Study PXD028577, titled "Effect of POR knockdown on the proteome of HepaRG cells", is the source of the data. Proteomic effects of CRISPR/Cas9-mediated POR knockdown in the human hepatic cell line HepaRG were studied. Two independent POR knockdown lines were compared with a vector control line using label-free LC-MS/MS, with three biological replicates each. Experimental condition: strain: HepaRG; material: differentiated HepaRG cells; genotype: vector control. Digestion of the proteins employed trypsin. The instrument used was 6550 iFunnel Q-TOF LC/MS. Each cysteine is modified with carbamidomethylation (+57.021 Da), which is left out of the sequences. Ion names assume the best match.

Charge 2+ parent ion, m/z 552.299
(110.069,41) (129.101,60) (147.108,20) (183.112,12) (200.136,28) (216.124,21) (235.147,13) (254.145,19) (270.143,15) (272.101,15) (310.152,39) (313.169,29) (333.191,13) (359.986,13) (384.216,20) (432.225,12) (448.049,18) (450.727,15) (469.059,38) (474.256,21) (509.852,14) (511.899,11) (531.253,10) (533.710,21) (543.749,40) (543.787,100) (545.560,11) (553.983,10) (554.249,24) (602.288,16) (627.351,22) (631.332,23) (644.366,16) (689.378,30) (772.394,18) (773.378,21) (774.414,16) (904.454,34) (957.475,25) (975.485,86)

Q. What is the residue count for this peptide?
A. Number of residues: 11.

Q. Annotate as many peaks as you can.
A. 129.101 -> y1-H2O; 147.108 -> y1; 183.112 -> b2-NH3; 200.136 -> b2; 313.169 -> b3-H2O; 450.727 -> b9 2+; 474.256 -> y5; 531.253 -> b5; 543.787 -> p-NH3 2+; 627.351 -> y7-NH3; 644.366 -> y7; 772.394 -> b8; 904.454 -> y9; 957.475 -> b10; 975.485 -> y10

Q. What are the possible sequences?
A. KAMEAVAAQGK
Match confidence: 99%

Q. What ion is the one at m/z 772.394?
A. What appears at m/z 772.394 is b8, namely the first 8 residues (KAMEAVAA), charge 1+.

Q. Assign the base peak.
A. It is p-NH3 2+ at m/z 543.787: the whole peptide after loss of ammonia.

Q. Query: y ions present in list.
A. y1, y5, y7, y9 and y10.